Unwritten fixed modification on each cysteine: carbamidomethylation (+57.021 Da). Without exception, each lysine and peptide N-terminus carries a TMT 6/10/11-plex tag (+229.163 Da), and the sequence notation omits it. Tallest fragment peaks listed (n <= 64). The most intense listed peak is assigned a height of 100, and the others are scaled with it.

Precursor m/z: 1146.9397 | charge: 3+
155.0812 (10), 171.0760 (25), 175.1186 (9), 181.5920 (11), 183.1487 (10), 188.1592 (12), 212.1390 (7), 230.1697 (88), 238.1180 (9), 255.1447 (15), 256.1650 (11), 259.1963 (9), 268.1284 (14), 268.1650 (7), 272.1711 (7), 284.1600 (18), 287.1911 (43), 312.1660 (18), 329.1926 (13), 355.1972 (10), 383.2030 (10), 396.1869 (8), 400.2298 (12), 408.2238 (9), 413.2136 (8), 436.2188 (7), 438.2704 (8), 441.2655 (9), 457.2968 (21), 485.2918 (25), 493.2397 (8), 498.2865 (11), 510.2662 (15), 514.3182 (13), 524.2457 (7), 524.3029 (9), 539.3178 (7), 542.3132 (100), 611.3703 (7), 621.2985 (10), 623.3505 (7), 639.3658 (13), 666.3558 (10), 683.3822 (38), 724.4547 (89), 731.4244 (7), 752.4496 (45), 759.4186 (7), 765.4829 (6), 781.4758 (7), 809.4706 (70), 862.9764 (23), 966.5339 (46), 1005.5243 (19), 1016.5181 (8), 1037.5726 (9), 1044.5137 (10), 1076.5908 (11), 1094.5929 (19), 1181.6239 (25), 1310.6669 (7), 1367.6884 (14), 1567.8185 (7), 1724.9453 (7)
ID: GPTGPIGPP[Oxidation]GPAGQP[Oxidation]GDKGESGAP[Oxidation]GLP[Oxidation]GIAGPR, 70%
Precursor neutral mass: 3437.797 Da
Fragment ions:
542.3132  b4
724.4547  a6
230.1697  intact tag
809.4706  b7
966.5339  y10
752.4496  b6
287.1911  b1
683.3822  y7
485.2918  b3
171.0760  internal P[Oxidation]G
1181.6239  y13
862.9764  y16^2
457.2968  a3
1094.5929  y12
1005.5243  y19^2
312.1660  y3-NH3
284.1600  internal P[Oxidation]GL
255.1447  y2-NH3
268.1284  internal GPP[Oxidation]
1367.6884  y15
639.3658  b5
514.3182  a4
329.1926  y3
400.2298  y4
1076.5908  b10
355.1972  internal AP[Oxidation]GL
666.3558  y7-NH3
155.0812  internal GP
383.2030  y4-NH3
259.1963  a1
175.1186  y1
1037.5726  y11
524.3029  b4-H2O
493.2397  internal PP[Oxidation]GPAG
396.1869  internal P[Oxidation]GPAG
268.1650  internal GPI
781.4758  a7
436.2188  internal PP[Oxidation]GPA
524.2457  internal P[Oxidation]GPAGQ
1310.6669  y14
1724.9453  y16
611.3703  a5
272.1711  y2

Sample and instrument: Species sampled: Sus scrofa domesticus. Sample conditions: material: lung tissue; tmt mix: control and hydrogen sulfide inhalation lung samples; fraction: fraction 4. Protease: trypsin. The measurements used Orbitrap Fusion Lumos as the mass spectrometer and HCD for fragmentation.